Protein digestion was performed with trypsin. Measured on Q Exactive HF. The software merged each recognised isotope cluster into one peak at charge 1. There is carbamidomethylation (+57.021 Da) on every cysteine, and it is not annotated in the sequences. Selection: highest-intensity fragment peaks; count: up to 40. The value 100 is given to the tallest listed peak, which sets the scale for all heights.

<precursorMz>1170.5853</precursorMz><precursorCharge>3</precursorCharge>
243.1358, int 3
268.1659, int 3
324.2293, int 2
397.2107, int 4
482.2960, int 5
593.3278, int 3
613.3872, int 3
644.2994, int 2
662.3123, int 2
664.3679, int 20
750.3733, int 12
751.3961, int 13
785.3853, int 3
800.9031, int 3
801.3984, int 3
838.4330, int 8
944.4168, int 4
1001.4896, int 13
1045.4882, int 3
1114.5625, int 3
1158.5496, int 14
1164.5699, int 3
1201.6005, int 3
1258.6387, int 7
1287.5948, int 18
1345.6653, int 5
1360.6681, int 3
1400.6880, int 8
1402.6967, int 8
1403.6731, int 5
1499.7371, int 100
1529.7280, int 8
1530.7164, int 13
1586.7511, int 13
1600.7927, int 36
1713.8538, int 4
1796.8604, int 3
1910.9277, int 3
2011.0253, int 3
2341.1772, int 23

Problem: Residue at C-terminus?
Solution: Lysine [K].

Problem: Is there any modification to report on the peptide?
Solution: No.

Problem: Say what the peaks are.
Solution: y15 at 1499.7371, y16 at 1600.7927, y6 at 664.3679, b11 at 1287.5948, b10 at 1158.5496, b14 at 1586.7511, y7 at 751.3961, y9 at 1001.4896, y15++ at 750.3733, y8 at 838.4330, b12 at 1400.6880, y14 at 1402.6967, b13 at 1529.7280, y12 at 1258.6387, y13 at 1345.6653, y3 at 397.2107, b8 at 944.4168, y17 at 1713.8538, GPL internal at 268.1659, LE internal at 243.1358, y16++ M+1 at 801.3984, p-H2O+++ at 1164.5699, y10 at 1114.5625, b16 at 1796.8604, b18 at 2011.0253, y16++ at 800.9031, b9 at 1045.4882, y11 at 1201.6005, PLL internal at 324.2293, b11++ at 644.2994

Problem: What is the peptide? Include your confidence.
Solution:
#1 KLEDAEEETLELEGPLLTPGSGSIYSSPGLYSK [near certain]

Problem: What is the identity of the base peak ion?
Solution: m/z 1499.7371 is y15: the last 15 residues (PGSGSIYSSPGLYSK), charge 1+.

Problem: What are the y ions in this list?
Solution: y3, y6, y7, y8, y9, y10, y11, y12, y13, y14, y15, y16 and y17.

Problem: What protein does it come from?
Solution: Fermitin family homolog 2 (fermt2, F1Q8X5), residues 153 to 185.

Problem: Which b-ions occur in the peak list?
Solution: b8, b9, b10, b11, b12, b13, b14, b16 and b18.